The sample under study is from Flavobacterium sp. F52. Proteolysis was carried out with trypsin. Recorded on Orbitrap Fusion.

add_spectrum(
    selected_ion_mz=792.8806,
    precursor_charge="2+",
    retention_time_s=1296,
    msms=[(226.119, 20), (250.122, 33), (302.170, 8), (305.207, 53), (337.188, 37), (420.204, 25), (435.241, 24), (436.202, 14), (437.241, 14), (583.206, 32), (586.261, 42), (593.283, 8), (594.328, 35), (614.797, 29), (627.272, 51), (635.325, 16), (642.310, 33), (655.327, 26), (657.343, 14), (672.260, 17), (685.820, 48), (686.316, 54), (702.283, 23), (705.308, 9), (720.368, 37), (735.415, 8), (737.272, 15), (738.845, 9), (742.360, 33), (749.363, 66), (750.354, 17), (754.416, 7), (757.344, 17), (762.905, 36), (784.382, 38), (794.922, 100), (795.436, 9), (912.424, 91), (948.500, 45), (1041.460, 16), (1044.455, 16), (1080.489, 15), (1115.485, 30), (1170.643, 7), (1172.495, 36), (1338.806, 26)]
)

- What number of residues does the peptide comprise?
  13 residues in total.

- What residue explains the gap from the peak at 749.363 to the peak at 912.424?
  The residue matching the gap of 163.061 is tyrosine (Y), residue mass 163.063.

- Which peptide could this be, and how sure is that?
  {"TISIEEYNEAC(cam)KK": "99%"}

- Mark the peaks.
  y7 at 912.42 | y6 at 749.36 | y11 2+ 13C at 686.32 | y11 2+ at 685.82 | precursor-NH3 2+ at 784.38 | y12 2+ at 742.36 | y10 2+ at 642.31 | b6-H2O at 655.33 | y3 at 435.24 | y5 at 635.33 | y8 at 1041.46 | b3 at 302.17

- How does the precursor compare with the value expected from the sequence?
  Error in ppm: -2.2 (calculated m/z 792.8823).

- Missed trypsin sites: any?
  Missed cleavages: 1; C-terminal to K12.

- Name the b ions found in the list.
  b3.